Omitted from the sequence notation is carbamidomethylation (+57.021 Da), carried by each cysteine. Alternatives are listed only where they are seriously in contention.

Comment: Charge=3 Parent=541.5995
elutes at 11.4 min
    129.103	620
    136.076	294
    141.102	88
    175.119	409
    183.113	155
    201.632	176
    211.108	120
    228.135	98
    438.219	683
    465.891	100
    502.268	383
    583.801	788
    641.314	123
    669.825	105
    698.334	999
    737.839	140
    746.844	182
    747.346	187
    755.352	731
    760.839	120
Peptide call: LNGGDYKGAESEARR
ID confidence: firm, 99%
Modifications: none
Formula: C66H107N23O25
Monoisotopic mass: 1621.7808 Da
Precursor error: -2.6 ppm
Explained intensity: 83%
Bond coverage: 9 of 14
Protein match: Tetratricopeptide repeat family protein (CCNA_00637, A0A0H3C7F7)
Residues: 404-418
Organism: Caulobacter vibrioides
Observed mass: 1621.777 Da
Residues whose order the peaks leave open: G8-E12, A13-R14
Assignments: 698.33 (y13²⁺), 583.80 (y10²⁺), 755.35 (y14²⁺), 438.22 (y8²⁺), 175.12 (y1), 502.27 (y9²⁺), 136.08 (immonium Y), 747.35 (y14-NH3²⁺+i), 746.84 (y14-NH3²⁺), 201.63 (y3²⁺), 641.31 (y11²⁺), 211.11 (b2-NH3), 669.83 (y12²⁺), 465.89 (y13³⁺), 228.14 (b2)

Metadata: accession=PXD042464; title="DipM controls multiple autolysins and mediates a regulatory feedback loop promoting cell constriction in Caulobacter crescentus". Sample from Caulobacter vibrioides. The sample: strain: NA1000 derivative; material: cells; extract: anti-FLAG co-immunoprecipitation after formaldehyde crosslinking. Digestion protease: trypsin. Instrument: Q Exactive Plus (fragmentation by HCD).